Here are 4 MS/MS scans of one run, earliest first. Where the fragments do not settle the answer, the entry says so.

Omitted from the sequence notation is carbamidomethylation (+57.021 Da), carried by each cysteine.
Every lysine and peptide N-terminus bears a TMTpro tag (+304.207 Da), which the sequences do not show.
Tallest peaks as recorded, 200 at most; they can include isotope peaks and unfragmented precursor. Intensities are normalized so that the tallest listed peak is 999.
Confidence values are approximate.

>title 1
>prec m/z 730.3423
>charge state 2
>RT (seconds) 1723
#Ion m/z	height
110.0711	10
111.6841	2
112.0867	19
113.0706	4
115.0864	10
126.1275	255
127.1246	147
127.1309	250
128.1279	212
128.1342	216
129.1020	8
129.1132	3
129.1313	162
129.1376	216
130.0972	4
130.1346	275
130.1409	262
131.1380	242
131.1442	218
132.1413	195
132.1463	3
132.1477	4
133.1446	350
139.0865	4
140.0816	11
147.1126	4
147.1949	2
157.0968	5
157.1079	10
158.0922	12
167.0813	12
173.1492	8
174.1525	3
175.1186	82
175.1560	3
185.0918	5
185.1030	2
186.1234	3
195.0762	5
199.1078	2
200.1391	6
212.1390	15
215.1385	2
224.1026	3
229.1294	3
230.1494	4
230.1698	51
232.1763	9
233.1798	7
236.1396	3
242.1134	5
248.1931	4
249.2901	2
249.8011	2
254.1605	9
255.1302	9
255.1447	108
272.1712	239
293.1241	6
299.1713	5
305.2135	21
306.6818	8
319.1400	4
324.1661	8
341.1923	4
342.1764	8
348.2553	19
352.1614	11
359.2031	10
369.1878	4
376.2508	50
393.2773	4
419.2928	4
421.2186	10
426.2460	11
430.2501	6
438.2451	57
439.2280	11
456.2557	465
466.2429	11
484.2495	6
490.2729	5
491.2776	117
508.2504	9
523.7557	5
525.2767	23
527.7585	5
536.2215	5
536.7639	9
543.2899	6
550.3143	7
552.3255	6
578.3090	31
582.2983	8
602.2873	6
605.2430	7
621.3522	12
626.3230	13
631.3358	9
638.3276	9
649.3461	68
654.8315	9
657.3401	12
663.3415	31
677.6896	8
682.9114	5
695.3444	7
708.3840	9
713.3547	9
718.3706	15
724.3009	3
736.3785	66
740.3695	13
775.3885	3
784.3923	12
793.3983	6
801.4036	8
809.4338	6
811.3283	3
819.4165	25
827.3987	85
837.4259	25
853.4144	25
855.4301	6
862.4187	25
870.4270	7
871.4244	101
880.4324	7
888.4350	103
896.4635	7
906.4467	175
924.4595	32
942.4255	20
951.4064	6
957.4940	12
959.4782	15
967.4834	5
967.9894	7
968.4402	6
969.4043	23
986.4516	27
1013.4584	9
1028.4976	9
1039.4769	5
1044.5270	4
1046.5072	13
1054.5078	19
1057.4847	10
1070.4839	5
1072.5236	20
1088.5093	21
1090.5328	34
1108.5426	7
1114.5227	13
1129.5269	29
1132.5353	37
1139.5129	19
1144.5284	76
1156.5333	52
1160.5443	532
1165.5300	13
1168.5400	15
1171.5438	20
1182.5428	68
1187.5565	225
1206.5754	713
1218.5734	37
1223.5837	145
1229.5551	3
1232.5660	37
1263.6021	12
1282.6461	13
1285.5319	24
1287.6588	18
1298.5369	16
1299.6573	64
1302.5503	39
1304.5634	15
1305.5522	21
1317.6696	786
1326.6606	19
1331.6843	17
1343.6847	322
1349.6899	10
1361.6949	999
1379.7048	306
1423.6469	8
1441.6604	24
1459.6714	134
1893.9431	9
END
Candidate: ADSASTS[Phospho]PSPR
Estimated confidence: 98%
Not ruled out: none in contention
Organism: Rattus norvegicus | Observed mass: 1458.670 Da
Fragment ions: 175.1186 (y1) | 272.1712 (y2) | 359.2031 (y3) | 456.2557 (y4) | 724.3009 (y6) | 811.3283 (y7) | 969.4043 (y9) | 376.2508 (b1) | 491.2776 (b2) | 578.3090 (b3) | 649.3461 (b4) | 736.3785 (b5) | 837.4259 (b6) | 157.1079 (y1-H2O) | 158.0922 (y1-NH3) | 254.1605 (y2-H2O) | 255.1447 (y2-NH3) | 341.1923 (y3-H2O) | 342.1764 (y3-NH3) | 438.2451 (y4-H2O) | 439.2280 (y4-NH3) | 525.2767 (y5-H3PO4) | 605.2430 (y5-H2O) | 626.3230 (y6-H3PO4) | 713.3547 (y7-H3PO4) | 784.3923 (y8-H3PO4) | 871.4244 (y9-H3PO4) | 986.4516 (y10-H3PO4) | 631.3358 (b4-H2O) | 718.3706 (b5-H2O) | 819.4165 (b6-H2O) | 906.4467 (b7-H3PO4) | 1090.5328 (b9-H3PO4) | 348.2553 (a1) | 550.3143 (a3) | 621.3522 (a4) | 708.3840 (a5) | 809.4338 (a6) | 1459.6714 (precursor) | 112.0867 (immonium R-NH3) | 129.1132 (immonium R) | 305.2135 (whole tag) | 126.1275 (reporter) | 127.1246 (reporter) | 127.1309 (reporter) | 128.1279 (reporter) | 128.1342 (reporter) | 129.1313 (reporter) | 129.1376 (reporter) | 130.1346 (reporter) | 130.1409 (reporter) | 131.1380 (reporter) | 131.1442 (reporter) | 132.1413 (reporter) | 132.1463 (reporter) | 132.1477 (reporter) | 133.1446 (reporter)

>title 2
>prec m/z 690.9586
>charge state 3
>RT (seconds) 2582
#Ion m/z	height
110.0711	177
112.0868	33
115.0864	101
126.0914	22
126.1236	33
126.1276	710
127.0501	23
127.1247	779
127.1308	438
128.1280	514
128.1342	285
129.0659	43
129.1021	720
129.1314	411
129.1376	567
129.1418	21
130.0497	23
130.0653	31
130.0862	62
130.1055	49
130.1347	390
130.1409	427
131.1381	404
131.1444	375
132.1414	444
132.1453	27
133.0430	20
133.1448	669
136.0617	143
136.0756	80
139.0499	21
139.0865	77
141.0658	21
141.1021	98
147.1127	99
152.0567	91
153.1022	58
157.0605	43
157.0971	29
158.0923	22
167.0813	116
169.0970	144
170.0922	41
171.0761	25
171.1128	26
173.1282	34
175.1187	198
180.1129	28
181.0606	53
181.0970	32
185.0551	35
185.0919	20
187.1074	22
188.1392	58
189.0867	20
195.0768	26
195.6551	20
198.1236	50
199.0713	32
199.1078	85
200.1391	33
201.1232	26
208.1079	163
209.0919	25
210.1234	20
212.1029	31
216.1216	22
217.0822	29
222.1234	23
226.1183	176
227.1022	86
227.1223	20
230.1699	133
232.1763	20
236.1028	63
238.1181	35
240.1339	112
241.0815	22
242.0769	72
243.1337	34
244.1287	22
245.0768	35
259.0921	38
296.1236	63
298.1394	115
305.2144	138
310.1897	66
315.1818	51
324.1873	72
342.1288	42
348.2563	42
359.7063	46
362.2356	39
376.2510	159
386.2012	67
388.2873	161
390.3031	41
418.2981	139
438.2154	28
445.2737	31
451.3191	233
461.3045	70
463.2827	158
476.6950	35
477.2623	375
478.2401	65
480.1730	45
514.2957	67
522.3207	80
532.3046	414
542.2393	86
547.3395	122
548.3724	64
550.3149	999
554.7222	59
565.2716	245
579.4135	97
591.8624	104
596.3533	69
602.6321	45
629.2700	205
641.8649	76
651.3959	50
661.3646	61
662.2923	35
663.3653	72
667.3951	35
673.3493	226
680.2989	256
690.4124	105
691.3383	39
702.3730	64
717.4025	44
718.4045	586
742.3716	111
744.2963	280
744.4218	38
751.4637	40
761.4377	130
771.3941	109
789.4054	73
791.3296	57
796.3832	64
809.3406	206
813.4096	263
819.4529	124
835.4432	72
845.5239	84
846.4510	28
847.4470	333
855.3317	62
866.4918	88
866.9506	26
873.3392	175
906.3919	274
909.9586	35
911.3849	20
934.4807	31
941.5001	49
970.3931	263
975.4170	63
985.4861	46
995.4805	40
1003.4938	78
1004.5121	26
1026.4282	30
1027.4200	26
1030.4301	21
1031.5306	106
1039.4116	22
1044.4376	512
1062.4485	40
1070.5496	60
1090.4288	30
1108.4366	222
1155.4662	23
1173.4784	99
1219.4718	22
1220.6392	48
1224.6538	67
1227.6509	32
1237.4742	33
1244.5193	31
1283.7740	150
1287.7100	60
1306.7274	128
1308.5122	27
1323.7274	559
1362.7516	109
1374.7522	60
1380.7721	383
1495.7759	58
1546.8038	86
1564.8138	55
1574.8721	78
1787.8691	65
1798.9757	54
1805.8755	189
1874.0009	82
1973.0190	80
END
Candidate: ASSPAESS[Phospho]PEDSGYM[Oxidation]R
Estimated confidence: 75%
Not ruled out: ASSPAES[Phospho]SPEDSGYM[Oxidation]R (20%)
Observed mass: 2069.854 Da
Fragment ions (first sequence): 175.1187 (y1) | 542.2393 (y4) | 629.2700 (y5) | 744.2963 (y6) | 873.3392 (y7) | 970.3931 (y8) | 376.2510 (b1) | 463.2827 (b2) | 550.3149 (b3) | 718.4045 (b5) | 847.4470 (b6) | 934.4807 (b7) | 158.0923 (y1-NH3) | 478.2401 (y4-CH4SO) | 565.2716 (y5-CH4SO) | 680.2989 (y6-CH4SO) | 809.3406 (y7-CH4SO) | 855.3317 (y7-H2O) | 906.3919 (y8-CH4SO) | 476.6950 (y8-H2O++) | 1039.4116 (y9-H3PO4) | 445.2737 (b2-H2O) | 532.3046 (b3-H2O) | 1003.4938 (b8-H3PO4) | 348.2563 (a1) | 522.3207 (a3) | 690.4124 (a5) | 819.4529 (a6) | 298.1394 (int(PAE)) | 342.1288 (int(PED)) | 112.0868 (immonium R-NH3) | 136.0756 (immonium Y) | 305.2144 (whole tag) | 126.1236 (reporter) | 126.1276 (reporter) | 127.1247 (reporter) | 127.1308 (reporter) | 128.1280 (reporter) | 128.1342 (reporter) | 129.1314 (reporter) | 129.1376 (reporter) | 129.1418 (reporter) | 130.1347 (reporter) | 130.1409 (reporter) | 131.1381 (reporter) | 131.1444 (reporter) | 132.1414 (reporter) | 132.1453 (reporter) | 133.1448 (reporter)

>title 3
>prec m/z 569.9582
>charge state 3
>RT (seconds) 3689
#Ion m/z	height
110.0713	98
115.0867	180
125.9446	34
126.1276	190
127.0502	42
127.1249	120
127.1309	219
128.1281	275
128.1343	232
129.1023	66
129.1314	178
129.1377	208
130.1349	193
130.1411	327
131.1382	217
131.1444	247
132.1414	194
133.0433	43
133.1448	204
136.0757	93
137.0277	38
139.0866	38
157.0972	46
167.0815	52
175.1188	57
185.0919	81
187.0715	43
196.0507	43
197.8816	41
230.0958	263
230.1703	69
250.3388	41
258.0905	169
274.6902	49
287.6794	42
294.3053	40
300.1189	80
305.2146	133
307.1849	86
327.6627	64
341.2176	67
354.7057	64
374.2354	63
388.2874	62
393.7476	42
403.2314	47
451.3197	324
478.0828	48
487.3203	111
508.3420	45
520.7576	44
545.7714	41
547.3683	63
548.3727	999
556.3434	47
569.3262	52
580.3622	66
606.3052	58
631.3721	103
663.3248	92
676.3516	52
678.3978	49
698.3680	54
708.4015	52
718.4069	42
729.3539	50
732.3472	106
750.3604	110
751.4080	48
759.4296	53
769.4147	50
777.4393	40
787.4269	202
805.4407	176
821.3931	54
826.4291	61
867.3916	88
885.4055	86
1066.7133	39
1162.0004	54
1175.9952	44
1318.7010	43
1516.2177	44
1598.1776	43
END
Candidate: S[Phospho]LSGSSPCPK
Estimated confidence: 90%
Not ruled out: SLS[Phospho]GSSPCPK (5%)
Organism: Rattus norvegicus | Observed mass: 1706.853 Da
Fragment ions (first sequence): 451.3197 (y1) | 548.3727 (y2) | 274.6902 (y2++) | 708.4015 (y3) | 354.7057 (y3++) | 403.2314 (y4++) | 729.3539 (b4) | 487.3203 (b2-H3PO4) | 631.3721 (b4-H3PO4) | 718.4069 (b5-H3PO4) | 885.4055 (b6-H2O) | 133.0433 (immonium C(cam)) | 305.2146 (whole tag) | 126.1276 (reporter) | 127.1249 (reporter) | 127.1309 (reporter) | 128.1281 (reporter) | 128.1343 (reporter) | 129.1314 (reporter) | 129.1377 (reporter) | 130.1349 (reporter) | 130.1411 (reporter) | 131.1382 (reporter) | 131.1444 (reporter) | 132.1414 (reporter) | 133.1448 (reporter)

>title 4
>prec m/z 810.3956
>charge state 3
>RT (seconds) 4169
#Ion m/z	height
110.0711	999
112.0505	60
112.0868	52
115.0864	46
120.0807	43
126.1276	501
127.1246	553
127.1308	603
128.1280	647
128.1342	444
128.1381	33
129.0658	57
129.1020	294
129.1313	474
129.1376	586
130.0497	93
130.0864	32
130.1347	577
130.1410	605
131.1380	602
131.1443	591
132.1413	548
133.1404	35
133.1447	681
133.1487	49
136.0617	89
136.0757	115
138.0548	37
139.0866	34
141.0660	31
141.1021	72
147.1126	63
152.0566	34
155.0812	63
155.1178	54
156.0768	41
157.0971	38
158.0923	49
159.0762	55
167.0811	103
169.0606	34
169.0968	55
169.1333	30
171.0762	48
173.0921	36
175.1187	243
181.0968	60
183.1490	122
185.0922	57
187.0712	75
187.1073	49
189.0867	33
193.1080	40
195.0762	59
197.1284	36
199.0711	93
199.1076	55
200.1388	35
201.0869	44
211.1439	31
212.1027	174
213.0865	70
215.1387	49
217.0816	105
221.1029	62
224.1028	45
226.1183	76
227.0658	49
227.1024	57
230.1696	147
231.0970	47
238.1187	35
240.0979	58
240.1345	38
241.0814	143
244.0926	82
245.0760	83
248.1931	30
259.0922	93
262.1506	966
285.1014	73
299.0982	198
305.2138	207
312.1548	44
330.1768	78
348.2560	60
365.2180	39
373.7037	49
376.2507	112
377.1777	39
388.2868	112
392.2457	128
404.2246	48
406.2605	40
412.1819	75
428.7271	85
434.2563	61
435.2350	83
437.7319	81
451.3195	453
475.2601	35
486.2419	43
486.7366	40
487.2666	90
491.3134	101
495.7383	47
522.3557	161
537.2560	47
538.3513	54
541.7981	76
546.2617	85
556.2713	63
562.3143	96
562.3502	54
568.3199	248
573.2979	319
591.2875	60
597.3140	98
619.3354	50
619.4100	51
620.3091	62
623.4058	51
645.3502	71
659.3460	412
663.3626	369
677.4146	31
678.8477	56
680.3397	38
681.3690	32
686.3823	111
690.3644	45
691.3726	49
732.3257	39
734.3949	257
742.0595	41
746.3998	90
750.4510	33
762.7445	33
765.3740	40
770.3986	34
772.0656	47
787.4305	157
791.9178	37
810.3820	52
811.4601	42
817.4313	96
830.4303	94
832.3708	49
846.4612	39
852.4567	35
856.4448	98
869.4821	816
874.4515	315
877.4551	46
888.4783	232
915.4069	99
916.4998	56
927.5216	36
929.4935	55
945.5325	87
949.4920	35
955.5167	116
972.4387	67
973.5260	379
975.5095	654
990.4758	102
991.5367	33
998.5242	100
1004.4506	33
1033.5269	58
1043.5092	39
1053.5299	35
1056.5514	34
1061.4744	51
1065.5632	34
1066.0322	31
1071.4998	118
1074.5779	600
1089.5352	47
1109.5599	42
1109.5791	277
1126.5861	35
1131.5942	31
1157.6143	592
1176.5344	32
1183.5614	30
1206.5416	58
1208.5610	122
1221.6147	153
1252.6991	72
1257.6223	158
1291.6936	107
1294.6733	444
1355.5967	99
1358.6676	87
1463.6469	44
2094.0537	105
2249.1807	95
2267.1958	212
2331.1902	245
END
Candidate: STS[Phospho]TPNVHM[Oxidation]VSTTLPVDSR
Estimated confidence: 50%
Not ruled out: STST[Phospho]PNVHM[Oxidation]VSTTLPVDSR (30%); ST[Phospho]STPNVHM[Oxidation]VSTTLPVDSR (15%)
Organism: Rattus norvegicus | Observed mass: 2428.165 Da
Fragment ions (first sequence): 175.1187 (y1) | 262.1506 (y2) | 377.1777 (y3) | 573.2979 (y5) | 686.3823 (y6) | 787.4305 (y7) | 888.4783 (y8) | 975.5095 (y9) | 1074.5779 (y10) | 1221.6147 (y11) | 1358.6676 (y12) | 392.2457 (b1) | 972.4387 (b6) | 1071.4998 (b7) | 1208.5610 (b8) | 1355.5967 (b9) | 158.0923 (y1-NH3) | 556.2713 (y5-NH3) | 770.3986 (y7-NH3) | 1157.6143 (y11-CH4SO) | 1294.6733 (y12-CH4SO) | 562.3143 (b3-H3PO4) | 663.3626 (b4-H3PO4) | 874.4515 (b6-H3PO4) | 973.5260 (b7-H3PO4) | 1257.6223 (b9-H3PO4) | 678.8477 (b10-H3PO4++) | 1043.5092 (a7) | 312.1548 (int(PVD)) | 110.0711 (immonium H) | 112.0868 (immonium R-NH3) | 305.2138 (whole tag) | 126.1276 (reporter) | 127.1246 (reporter) | 127.1308 (reporter) | 128.1280 (reporter) | 128.1342 (reporter) | 128.1381 (reporter) | 129.1313 (reporter) | 129.1376 (reporter) | 130.1347 (reporter) | 130.1410 (reporter) | 131.1380 (reporter) | 131.1443 (reporter) | 132.1413 (reporter) | 133.1404 (reporter) | 133.1447 (reporter) | 133.1487 (reporter)

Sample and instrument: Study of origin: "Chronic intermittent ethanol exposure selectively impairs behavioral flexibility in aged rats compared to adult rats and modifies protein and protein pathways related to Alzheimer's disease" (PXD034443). Species sampled: Rattus norvegicus. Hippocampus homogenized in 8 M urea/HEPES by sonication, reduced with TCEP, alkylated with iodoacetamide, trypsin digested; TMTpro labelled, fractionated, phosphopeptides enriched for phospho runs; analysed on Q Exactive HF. The sample: material: hippocampus; time: young adult (8 weeks old at start); extract: phosphopeptide enrichment; tmt mix: ethanol gavage and water gavage rats; fraction: 3. The sample was digested using trypsin. Instrument used: Q Exactive HF.